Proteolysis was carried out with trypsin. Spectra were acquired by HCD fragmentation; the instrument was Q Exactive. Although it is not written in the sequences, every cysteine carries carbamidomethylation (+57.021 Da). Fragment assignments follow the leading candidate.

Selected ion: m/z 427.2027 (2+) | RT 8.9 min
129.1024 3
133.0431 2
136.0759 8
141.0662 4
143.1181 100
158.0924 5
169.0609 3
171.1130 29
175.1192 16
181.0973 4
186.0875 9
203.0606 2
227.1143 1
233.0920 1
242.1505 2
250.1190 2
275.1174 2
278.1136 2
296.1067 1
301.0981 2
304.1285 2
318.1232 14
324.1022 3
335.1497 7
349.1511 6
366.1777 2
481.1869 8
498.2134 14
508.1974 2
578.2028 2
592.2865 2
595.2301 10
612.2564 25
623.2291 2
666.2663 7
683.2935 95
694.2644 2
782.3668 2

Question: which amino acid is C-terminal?
The residue is arginine (R).

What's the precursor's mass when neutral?
The value is 852.391 Da, the product of (m/z − 1.00728) and 2.

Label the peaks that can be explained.
y1: 175.1192
y2: 335.1497
y3: 498.2134
y4: 612.2564
y5: 683.2935
y6: 782.3668
b2: 171.1130
b3: 242.1505
y1-NH3: 158.0924
y2-NH3: 318.1232
y3-NH3: 481.1869
y4-NH3: 595.2301
y5-NH3: 666.2663
a2: 143.1181
internal AN: 186.0875
internal NY-CO: 250.1190
internal NY: 278.1136
internal YC-CO: 296.1067
internal YC: 324.1022
internal ANY: 349.1511
Imm-C(cam): 133.0431
Imm-Y: 136.0759

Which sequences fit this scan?
AVANYCR
Probability correct: 0.99

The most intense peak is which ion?
m/z 143.1181 is due to a2, that is, the first 2 residues (AV), charge 1+, minus CO.

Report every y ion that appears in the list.
y1, y2, y3, y4, y5 and y6.

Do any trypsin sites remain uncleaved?
No, none.